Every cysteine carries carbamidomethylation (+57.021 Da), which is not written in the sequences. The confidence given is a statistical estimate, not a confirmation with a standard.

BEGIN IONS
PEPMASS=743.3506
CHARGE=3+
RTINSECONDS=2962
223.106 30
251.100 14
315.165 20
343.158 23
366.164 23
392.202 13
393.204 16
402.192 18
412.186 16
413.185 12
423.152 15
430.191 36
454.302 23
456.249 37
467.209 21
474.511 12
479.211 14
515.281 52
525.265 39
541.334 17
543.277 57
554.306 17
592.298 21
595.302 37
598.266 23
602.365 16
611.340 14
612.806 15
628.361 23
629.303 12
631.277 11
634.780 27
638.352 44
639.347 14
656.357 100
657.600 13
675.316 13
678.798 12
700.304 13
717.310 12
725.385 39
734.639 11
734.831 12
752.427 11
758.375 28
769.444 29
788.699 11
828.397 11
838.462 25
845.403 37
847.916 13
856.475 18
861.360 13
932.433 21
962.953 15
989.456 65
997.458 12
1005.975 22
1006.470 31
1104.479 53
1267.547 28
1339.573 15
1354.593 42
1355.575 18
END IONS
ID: unassigned
Neutral mass: 2227.030 Da

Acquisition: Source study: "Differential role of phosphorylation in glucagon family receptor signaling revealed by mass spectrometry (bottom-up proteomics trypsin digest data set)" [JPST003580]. The sample originates from Homo sapiens. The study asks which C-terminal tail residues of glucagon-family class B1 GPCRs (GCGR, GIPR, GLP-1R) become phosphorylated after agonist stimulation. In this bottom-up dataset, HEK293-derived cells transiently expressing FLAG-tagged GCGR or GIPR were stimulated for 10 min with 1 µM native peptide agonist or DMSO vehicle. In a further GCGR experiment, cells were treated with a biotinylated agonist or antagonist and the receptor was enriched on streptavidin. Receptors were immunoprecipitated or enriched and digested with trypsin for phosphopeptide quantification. The sample: strain: FreeStyle 293-F; material: cells; treatment: GIP (1-42); dose: 1 µM; time: 10 min. Cleavage enzyme: trypsin.